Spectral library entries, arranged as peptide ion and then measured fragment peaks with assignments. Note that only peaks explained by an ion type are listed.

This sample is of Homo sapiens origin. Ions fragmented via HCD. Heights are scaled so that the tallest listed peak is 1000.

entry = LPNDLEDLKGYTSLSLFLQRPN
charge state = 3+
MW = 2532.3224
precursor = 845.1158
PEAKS
x = 183.15, abundance = 70, annotation = a2
x = 211.14, abundance = 58, annotation = b2
x = 230.11, abundance = 207, annotation = y2
x = 327.13, abundance = 206, annotation = int PND
x = 386.21, abundance = 204, annotation = y3
x = 440.21, abundance = 240, annotation = b4
x = 514.27, abundance = 512, annotation = y4
x = 627.36, abundance = 620, annotation = y5
x = 682.34, abundance = 56, annotation = b6
x = 684.28, abundance = 71, annotation = int PNDLED
x = 723.87, abundance = 56, annotation = b13^2
x = 757.40, abundance = 155, annotation = y6-17
x = 774.43, abundance = 1000, annotation = y6
x = 797.37, abundance = 186, annotation = b7
x = 814.90, abundance = 62, annotation = b15-18^2
x = 868.98, abundance = 112, annotation = y15^2
x = 887.51, abundance = 335, annotation = y7
x = 910.45, abundance = 125, annotation = b8
x = 957.51, abundance = 61, annotation = y8-17
x = 974.54, abundance = 708, annotation = y8
x = 991.01, abundance = 57, annotation = y17^2
x = 1087.62, abundance = 161, annotation = y9
x = 1096.56, abundance = 63, annotation = y19-17^2
x = 1152.61, abundance = 68, annotation = b20^2
x = 1153.11, abundance = 144, annotation = b20^2 M+1
x = 1153.59, abundance = 64, annotation = y20-17^2
x = 1154.10, abundance = 124, annotation = y20-17^2 M+1
x = 1162.11, abundance = 71, annotation = y20^2
x = 1174.65, abundance = 333, annotation = y10
x = 1275.70, abundance = 177, annotation = y11
x = 1495.78, abundance = 116, annotation = y13
Confidence: near certain, 99%